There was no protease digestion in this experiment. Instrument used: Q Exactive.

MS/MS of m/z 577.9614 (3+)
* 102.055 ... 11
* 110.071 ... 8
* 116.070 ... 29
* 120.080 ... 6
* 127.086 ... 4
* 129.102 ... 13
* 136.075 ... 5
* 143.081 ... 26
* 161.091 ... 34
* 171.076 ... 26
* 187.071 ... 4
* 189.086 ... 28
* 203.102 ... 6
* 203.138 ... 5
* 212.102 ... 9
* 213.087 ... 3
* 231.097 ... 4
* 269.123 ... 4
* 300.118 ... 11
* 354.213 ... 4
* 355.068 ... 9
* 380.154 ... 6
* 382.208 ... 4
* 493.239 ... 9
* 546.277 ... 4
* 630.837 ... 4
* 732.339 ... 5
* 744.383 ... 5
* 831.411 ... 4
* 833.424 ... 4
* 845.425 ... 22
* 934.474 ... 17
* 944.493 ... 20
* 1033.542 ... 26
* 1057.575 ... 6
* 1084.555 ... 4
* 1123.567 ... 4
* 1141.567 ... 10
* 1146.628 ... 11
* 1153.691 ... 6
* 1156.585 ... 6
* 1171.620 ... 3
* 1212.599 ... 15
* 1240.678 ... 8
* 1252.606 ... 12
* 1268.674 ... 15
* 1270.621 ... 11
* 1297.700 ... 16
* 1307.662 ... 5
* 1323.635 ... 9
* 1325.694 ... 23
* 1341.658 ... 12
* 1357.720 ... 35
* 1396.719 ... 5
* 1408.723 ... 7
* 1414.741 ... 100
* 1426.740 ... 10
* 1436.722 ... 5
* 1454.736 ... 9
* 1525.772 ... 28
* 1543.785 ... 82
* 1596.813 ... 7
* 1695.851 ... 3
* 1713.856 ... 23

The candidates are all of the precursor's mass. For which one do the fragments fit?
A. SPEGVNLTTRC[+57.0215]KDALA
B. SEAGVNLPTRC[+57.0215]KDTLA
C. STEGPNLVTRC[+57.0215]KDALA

STEGPNLVTRC[+57.0215]KDALA, choice C. The b and y ion matches total 3 for A, 1 for B and 10 for C.

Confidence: confident, 99%
Peak labels: 203.138 (y2), 833.424 (y7), 934.474 (y8), 1033.542 (y9), 1146.628 (y10), 630.837 (y11^2), 1357.720 (y12), 1414.741 (y13), 1543.785 (y14), 189.086 (b2), 1396.719 (y13-H2O), 1525.772 (y14-H2O), 171.076 (b2-H2O), 300.118 (b3-H2O), 161.091 (a2), 187.071 (internal EG), 203.102 (internal TE-CO), 212.102 (internal PN), 213.087 (internal TE-H2O), 231.097 (internal TE), 269.123 (internal GPN), 382.208 (internal GPNL), 546.277 (internal TRC[+57.0215]K), 102.055 (immonium E)